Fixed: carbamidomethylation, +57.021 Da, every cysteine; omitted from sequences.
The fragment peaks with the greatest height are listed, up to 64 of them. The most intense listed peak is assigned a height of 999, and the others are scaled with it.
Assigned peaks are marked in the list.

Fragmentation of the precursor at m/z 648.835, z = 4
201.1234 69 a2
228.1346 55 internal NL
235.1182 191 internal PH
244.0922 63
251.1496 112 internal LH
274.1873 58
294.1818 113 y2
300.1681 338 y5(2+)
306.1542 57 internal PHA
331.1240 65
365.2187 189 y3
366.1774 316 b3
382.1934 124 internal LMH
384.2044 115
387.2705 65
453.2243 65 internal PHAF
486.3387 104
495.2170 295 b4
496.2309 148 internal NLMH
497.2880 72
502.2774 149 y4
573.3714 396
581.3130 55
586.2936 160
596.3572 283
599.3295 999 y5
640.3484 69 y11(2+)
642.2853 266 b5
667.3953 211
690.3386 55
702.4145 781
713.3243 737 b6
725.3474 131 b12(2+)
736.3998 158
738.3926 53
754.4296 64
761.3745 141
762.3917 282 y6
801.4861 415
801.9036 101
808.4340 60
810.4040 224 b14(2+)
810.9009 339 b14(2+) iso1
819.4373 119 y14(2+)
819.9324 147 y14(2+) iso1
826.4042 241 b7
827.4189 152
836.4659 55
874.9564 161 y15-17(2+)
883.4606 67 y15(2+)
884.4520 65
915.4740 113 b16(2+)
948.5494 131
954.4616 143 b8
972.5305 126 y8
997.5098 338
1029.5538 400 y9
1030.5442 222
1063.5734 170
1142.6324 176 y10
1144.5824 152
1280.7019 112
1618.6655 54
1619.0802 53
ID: DLHEFALQNLMHIGPLYPHAFK with an M+1 precursor (0.90)
PTMs: none
Molecular formula: C122H179N31O30S
Monoisotopic mass: 2590.3155 Da
Share of listed intensity explained: 58%
Backbone bonds with an ion: 15 of 21
Species: Homo sapiens
Measured neutral mass: 2591.311 Da (M+1 peak)
Order not fixed by the main ion series: D1-H3, N9-M11, P15-L16, F21-K22
Likely co-fragmented peptide: FHVLVASQDFVESVLVR/3 at m/z 649.02, with y2 = 274.1873, b3 = 384.2044, y3 = 387.2705, y4 = 486.3387, b4 = 497.2880, y5 = 573.3714, b5 = 596.3572, b6 = 667.3953, y6 = 702.4145, y7 = 801.4861, y8 = 948.5494, b9 = 997.5098, y9 = 1063.5734, b10 = 1144.5824

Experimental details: Organism of origin: Homo sapiens. Experimental condition: run type: fraction series; strain: Hep3B; material: cells; health: hepatocellular carcinoma; method: Q Exactive, data-dependent LC-MS/MS; fraction: fraction 19. Fragmentation: HCD.